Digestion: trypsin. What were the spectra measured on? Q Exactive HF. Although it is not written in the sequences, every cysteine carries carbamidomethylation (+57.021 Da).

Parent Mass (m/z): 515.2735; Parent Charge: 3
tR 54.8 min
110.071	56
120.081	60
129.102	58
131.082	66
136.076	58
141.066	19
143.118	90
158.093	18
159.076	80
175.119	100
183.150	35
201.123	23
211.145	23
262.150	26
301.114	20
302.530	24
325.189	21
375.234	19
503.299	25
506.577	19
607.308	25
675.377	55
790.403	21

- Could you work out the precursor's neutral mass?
  It is 1542.799 Da, since (m/z − 1.00728) × 3 gives that value.

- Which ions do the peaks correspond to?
  y1+ +R = 175.119; y2+ +S = 262.150; y3+ +L = 375.234; y6+ +ATQ = 675.377; y7+ +D = 790.403; b2+ +SA = 159.076; y1-NH3+ = 158.093; b2-H2O+ = 141.066; a2+ = 131.082; internal-PL-CO = 183.150; internal-LS = 201.123; internal-PL = 211.145; internal-NAD = 301.114; internal-PLN = 325.189

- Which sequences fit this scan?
  1. SALSPLNADATQLSR - 99%

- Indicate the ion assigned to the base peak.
  m/z 175.119 is y1+: the last residue (R), charge 1+.

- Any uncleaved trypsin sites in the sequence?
  The peptide contains none.